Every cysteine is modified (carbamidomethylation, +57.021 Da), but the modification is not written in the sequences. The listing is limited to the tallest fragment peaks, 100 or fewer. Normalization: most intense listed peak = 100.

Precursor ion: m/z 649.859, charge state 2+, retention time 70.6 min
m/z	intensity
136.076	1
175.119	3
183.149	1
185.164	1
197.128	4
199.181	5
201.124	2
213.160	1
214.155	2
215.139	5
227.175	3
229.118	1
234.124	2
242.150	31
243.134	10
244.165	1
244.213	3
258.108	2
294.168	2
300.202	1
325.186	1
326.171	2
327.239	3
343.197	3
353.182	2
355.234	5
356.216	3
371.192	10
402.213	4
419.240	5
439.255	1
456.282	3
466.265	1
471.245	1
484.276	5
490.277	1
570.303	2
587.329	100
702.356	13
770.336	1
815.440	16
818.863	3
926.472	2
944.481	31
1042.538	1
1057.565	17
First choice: GAIIEIDPAPFR
Chance of being right: 99%
Formula: C60H95N15O17 | Monoisotopic mass: 1297.7030 Da | Share of listed intensity explained: 87% | Stretches of unproven order: G1-I3, P10-F11
What each peak is: 175.119 y1, 419.240 y3, 490.277 y4, 587.329 y5, 702.356 y6, 815.440 y7, 944.481 y8, 1057.565 y9, 242.150 b3, 355.234 b4, 484.276 b5, 402.213 y3-NH3, 570.303 y5-NH3, 926.472 y8-H2O, 466.265 b5-H2O, 214.155 a3, 327.239 a4, 456.282 a5, 199.181 int II-CO, 201.124 int ID-CO, 215.139 int IE-CO, 227.175 int II, 229.118 int ID, 243.134 int IE, 326.171 int IDP, 356.216 int IIE, 471.245 int IEID

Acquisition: The analysed material came from Entamoeba histolytica HM-1:IMSS. Conditions of this sample: strain: HM-1:IMSS; material: trophozoites; genotype: empty vector (pEhEx-HA mock); treatment: DSP crosslinking; medium: BIS medium; extract: anti-HA co-immunoprecipitation eluate. The peptides come from proteins digested with trypsin. Analysis was carried out on Orbitrap Fusion Lumos.